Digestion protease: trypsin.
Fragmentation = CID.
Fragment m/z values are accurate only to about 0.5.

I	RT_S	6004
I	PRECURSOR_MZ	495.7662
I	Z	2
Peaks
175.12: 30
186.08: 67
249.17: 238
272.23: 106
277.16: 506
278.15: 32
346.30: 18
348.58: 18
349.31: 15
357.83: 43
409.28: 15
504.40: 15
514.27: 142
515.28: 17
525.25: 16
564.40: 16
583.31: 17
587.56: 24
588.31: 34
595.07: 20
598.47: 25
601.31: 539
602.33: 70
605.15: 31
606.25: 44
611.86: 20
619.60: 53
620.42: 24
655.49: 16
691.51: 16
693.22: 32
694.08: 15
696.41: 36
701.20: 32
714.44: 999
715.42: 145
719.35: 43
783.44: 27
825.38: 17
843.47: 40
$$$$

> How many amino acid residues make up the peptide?
Length: 8 residues.

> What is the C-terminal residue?
Arginine, symbol R.

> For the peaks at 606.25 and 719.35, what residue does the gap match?
The gap comes to 113.10. The residue that fits is leucine or isoleucine (L/I), residue mass 113.08.

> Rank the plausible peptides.
FELSEIPR (0.99)

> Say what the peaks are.
714.44: y6, 601.31: y5, 277.16: b2, 249.17: a2, 715.42: y6 isotope, 514.27: y4, 272.23: y2, 602.33: y5 isotope, 606.25: b5, 357.83: y6++, 719.35: b6, 843.47: y7, 696.41: y6-H2O, 588.31: b5-H2O, 175.12: y1, 515.28: y4 isotope

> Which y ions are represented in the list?
y1, y2, y4, y5, y6 and y7.

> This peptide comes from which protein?
Uncharacterized protein (B9G79_07050, A0A1Z3N7B5, Bdellovibrio bacteriovorus), residues 395 to 402 (shared; other genes: 2).

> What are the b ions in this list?
b2, b5 and b6.

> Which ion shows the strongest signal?
For m/z 714.44, the assignment is y6: the last 6 residues (LSEIPR), charge 1+.